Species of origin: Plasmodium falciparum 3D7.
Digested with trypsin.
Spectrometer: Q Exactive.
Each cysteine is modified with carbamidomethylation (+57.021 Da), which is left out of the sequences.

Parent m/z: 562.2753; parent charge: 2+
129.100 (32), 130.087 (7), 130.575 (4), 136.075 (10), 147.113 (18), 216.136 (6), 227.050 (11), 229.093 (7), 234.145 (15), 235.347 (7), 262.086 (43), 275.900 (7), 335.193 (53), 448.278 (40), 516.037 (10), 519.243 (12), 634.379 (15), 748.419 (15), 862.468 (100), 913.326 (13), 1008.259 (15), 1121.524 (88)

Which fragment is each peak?
ion	m/z
y1	147.113
y2	234.145
y3	335.193
y4	448.278
y6	634.379
y7	748.419
y8	862.468
b2	262.086
y1-NH3	130.087
y2-H2O	216.136
int. NN	229.093

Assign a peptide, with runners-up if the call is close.
TCNNSVITSK - secure

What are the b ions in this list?
b2.